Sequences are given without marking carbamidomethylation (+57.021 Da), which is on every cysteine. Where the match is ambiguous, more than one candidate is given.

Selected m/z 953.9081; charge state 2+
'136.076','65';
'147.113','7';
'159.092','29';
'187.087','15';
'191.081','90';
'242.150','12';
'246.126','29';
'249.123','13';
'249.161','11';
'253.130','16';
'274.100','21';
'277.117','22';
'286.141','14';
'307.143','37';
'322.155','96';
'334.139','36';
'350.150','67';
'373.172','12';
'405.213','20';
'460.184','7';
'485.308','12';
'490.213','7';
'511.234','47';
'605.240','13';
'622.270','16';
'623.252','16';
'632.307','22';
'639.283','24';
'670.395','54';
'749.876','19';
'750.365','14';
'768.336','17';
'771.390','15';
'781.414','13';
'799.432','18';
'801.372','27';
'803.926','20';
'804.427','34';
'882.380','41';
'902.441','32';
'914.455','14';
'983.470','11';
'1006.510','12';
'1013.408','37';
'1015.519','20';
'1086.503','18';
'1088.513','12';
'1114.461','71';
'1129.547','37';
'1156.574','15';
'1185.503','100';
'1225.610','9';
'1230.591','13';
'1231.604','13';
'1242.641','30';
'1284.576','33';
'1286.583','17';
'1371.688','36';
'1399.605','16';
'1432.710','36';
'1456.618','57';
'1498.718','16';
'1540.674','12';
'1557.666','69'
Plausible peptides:
1) YWTGDVATMNEQGFCK: 0.99
Modified residues: only the fixed ones
Formula: C83H119N21O27S2
Calculated monoisotopic mass: 1905.8026 Da
Error: -0.5 ppm
Bonds covered: 13 of 15
Organism: Homo sapiens
Measured neutral mass: 1905.802 Da
Annotation: y1 (147.113); y2 (307.143); y4 (511.234); y5 (639.283); y6 (768.336); y7 (882.380); y8 (1013.408); y9 (1114.461); y10 (1185.503); y11 (1284.576); y12 (1399.605); y13 (1456.618); y14 (1557.666); b2 (350.150); b5 (623.252); y5-NH3 (622.270); b4-H2O (490.213); b5-H2O (605.240); a2 (322.155); internal DVA (286.141); internal TGDV (373.172); internal WTGD (460.184); imm Y (136.076); imm W (159.092)

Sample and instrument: The origin of the sample is Homo sapiens. The sample: run type: fraction series; strain: Hep3B; material: cells; health: hepatocellular carcinoma; method: Q Exactive, data-dependent LC-MS/MS; fraction: fraction 5. MS2 fragmentation method: HCD.